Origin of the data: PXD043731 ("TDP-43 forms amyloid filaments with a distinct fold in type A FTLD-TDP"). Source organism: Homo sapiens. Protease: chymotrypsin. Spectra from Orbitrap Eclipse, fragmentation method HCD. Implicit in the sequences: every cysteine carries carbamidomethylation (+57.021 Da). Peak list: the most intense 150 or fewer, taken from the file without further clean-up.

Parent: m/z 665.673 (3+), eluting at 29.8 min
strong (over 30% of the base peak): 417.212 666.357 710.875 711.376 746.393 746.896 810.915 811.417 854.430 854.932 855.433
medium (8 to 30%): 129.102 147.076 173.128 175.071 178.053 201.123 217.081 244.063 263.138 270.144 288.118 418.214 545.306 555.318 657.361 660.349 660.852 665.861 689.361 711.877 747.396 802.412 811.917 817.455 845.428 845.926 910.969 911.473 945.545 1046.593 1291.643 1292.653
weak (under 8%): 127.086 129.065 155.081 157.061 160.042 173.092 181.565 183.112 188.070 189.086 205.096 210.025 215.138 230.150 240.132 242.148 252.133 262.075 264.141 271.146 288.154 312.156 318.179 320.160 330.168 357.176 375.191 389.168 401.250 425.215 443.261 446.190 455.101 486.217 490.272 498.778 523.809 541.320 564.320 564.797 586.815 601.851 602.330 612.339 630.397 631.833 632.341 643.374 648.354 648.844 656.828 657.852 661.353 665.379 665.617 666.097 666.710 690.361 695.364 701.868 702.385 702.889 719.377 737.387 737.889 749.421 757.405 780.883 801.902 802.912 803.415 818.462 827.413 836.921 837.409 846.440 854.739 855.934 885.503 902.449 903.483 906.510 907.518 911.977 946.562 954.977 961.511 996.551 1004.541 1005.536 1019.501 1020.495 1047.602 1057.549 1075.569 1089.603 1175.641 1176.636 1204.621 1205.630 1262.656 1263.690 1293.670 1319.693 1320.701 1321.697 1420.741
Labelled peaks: 263.138 y2; 320.160 y3; 417.212 y4; 545.306 y5; 602.330 y6; 689.361 y7; 817.455 y8; 945.545 y9; 1046.593 y10; 523.809 y10^2+; 1175.641 y11; 1262.656 y12; 631.833 y12^2+; 1319.693 y13; 660.349 y13^2+; 1420.741 y14; 710.875 y14^2+; 746.393 y15^2+; 810.915 y16^2+; 854.430 y17^2+; 910.969 y18^2+; 175.071 b2; 288.154 b3; 375.191 b4; 701.868 y14-H2O^2+; 737.387 y15-H2O^2+; 801.902 y16-H2O^2+; 845.428 y17-H2O^2+; 845.926 y17-NH3^2+; 902.449 y18-NH3^2+; 157.061 b2-H2O; 270.144 b3-H2O; 357.176 b4-H2O; 486.217 b5-H2O; 147.076 a2; 127.086 internal PG-CO; 155.081 internal PG; 173.092 internal AT; 173.128 internal SI-CO; 183.112 internal SI-H2O; 189.086 internal SE-CO; 201.123 internal SI; 217.081 internal SE; 230.150 internal TK; 252.133 internal PGP; 288.118 internal SEA; 312.156 internal ISE-H2O; 330.168 internal ISE; 389.168 internal SEAT; 401.250 internal KKSG; 264.141 y2 M+1; 271.146 b3-H2O M+1; 418.214 y4 M+1; 660.852 y13^2+ M+1; 661.353 y13^2+ M+2; 690.361 y7 M+1; 711.376 y14^2+ M+1; 711.877 y14^2+ M+2; 737.889 y15-H2O^2+ M+1; 746.896 y15^2+ M+1; 747.396 y15^2+ M+2; 811.417 y16^2+ M+1; 811.917 y16^2+ M+2; 818.462 y8 M+1; 854.932 y17^2+ M+1; 855.433 y17^2+ M+2; 855.934 y17^2+ M+3; 911.473 y18^2+ M+1; 911.977 y18^2+ M+2; 1047.602 y10 M+1; 1176.636 y11 M+1; 1320.701 y13 M+1; 1321.697 y13 M+2
Best candidate: SSISEATGSETKKSGKPGPF
Confidence: 0.99
Could also be: n/a
Modified residues: none
Chemical formula: C85H139N23O32
Share of listed intensity explained: 70%
Backbone bonds with an ion: 17 of 19
Protein match: Platelet-activating factor acetylhydrolase IB subunit beta (PAFAH1B1, P43034)
Position in protein: 291-310
Order not shown by the fragments: P19-F20